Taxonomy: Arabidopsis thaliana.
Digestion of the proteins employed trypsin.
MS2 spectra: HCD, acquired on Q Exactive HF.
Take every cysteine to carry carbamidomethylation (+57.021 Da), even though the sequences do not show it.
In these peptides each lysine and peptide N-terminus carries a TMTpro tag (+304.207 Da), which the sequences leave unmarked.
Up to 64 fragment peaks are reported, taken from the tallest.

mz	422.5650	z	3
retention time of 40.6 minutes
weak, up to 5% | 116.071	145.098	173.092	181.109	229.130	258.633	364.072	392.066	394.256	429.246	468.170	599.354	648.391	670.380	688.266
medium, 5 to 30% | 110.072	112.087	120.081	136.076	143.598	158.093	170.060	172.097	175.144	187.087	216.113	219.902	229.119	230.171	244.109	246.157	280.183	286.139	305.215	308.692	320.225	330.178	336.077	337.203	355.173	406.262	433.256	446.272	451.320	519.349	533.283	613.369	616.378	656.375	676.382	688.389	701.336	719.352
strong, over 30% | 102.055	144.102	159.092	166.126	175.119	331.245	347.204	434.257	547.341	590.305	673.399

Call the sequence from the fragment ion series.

The precursor has m/z 422.5650 and charge 3+, which gives a neutral mass of 1264.673 Da.

The y-ion series, read from the C-terminus, with a start of 19.018 (water plus a proton):
y1 175.119: +156.101 = R
y2 246.157: +71.038 = A
y3 347.204: +101.047 = T
y4 533.283: +186.079 = W
y5 590.305: +57.022 = G
y6 719.352: +129.047 = E
Between the last y ion and the whole peptide (MH+): 546.33 = perhaps E + L/I, or N + Q, after taking off the terminal +304.21 (order unknown)

b ladder from the N-terminus, baseline proton = 1.007:
b1 434.257: +433.250 = E with the terminal +304.21
b2 547.341: +113.084 = L/I
b3 676.382: +129.041 = E

The peptide comes out as EIEGWTAR, calculated mass 1264.674 Da. Caveat: nothing in these steps tells L from I.

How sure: secure
Fragment annotation: b1 (434.257) | y1 (175.119) | immonium E (102.055) | y5 (590.305) | immonium W (159.092) | b2 (547.341) | y3 (347.204) | y2 (246.157) | intact tag (305.215) | a1 (406.262) | immonium R-NH3 (112.087) | a2 (519.349) | y1-NH3 (158.093) | y6-H2O (701.336) | b3 (676.382) | y6 (719.352) | y4 (533.283) | y3-NH3 (330.178) | a3 (648.391) | y4-NH3^2 (258.633) | y2-NH3 (229.130)